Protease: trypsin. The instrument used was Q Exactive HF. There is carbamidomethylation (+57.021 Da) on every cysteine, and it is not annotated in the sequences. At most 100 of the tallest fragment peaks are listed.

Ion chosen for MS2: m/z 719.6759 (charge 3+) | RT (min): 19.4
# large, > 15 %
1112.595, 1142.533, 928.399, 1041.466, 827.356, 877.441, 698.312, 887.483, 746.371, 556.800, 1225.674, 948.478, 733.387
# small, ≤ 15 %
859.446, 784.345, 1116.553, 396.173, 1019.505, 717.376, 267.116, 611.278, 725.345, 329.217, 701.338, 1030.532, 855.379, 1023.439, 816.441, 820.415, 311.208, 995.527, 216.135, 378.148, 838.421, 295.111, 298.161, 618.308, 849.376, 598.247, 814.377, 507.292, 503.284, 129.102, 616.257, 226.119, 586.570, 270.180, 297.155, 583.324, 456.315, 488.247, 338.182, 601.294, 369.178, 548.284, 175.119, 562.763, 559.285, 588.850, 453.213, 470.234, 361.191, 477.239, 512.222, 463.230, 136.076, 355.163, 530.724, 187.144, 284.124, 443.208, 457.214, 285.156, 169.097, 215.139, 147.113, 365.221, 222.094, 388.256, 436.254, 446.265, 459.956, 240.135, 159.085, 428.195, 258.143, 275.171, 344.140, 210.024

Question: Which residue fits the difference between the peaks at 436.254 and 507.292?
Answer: The spacing of 71.038 matches alanine (A), whose residue mass is 71.037.

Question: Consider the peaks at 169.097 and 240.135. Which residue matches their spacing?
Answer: The step is 71.038; alanine (A) has residue mass 71.037 and matches it.

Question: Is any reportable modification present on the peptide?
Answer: Negative.

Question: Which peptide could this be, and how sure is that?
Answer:
- APADSSSPAAEGPAAGSPEAAFAK [near certain, 99%]

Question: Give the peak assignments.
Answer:
- 129.102: y(1)-H2O
- 147.113: y(1)
- 169.097: b(2)
- 226.119: int. GPA
- 240.135: b(3)
- 284.124: int. PAD
- 297.155: int. GPAA
- 355.163: b(4)
- 365.221: y(3)
- 369.178: int. PAAE
- 436.254: y(4)
- 507.292: y(5)
- 598.247: b(7)-H2O
- 616.257: b(7)
- 733.387: y(7)
- 784.345: b(9)
- 820.415: y(8)
- 855.379: b(10)
- 877.441: y(9)
- 948.478: y(10)
- 1019.505: y(11)
- 1023.439: b(12)-H2O
- 1116.553: y(12)
Likely interfering peptide: MYTLTESGSEYR, 2+, precursor 718.82. Ions: y(1) 175.119, b(2) 295.111, y(2) 338.182, y(5) 611.278, y(6) 698.312, y(7) 827.356, y(8) 928.399, y(10) 1142.533